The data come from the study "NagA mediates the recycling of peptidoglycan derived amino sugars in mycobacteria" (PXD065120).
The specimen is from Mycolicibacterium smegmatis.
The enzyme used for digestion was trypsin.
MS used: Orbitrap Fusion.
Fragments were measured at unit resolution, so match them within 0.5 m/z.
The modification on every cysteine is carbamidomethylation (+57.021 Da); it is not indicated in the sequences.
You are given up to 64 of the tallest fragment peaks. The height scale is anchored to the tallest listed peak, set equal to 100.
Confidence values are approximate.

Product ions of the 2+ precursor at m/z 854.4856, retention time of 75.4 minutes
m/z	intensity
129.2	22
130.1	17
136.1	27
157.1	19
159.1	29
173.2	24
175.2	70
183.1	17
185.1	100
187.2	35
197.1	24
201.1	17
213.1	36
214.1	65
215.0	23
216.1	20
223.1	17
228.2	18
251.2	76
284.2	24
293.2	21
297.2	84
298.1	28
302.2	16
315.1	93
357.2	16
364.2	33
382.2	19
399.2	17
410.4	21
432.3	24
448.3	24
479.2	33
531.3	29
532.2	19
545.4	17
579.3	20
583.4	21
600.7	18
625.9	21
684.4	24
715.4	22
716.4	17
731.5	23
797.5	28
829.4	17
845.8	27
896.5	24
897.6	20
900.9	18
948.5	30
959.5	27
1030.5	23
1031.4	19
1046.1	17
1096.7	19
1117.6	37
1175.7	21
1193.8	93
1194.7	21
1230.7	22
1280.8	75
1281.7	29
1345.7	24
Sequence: VNTISPTVVLTELGHK, 99%
PTMs: none
Formula: C76H130N20O24
Mass error: -0.0 ppm
Bonds covered: 10 of 15
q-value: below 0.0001
From protein: D-threitol dehydrogenase (dthD, A0QYC2)
Location: 191-206
Observed mass: 1706.957 Da
Peak labels: 129.2 [y1-H2O]; 197.1 [b2-NH3]; 214.1 [b2]; 284.2 [y2]; 297.2 [b3-H2O]; 315.1 [b3]; 583.4 [y5]; 684.4 [y6]; 797.5 [y7]; 896.5 [y8]; 1096.7 [y10]; 1175.7 [y11-H2O]; 1193.8 [y11]; 1194.7 [y11 isotope]; 1280.8 [y12]; 1281.7 [y12 isotope]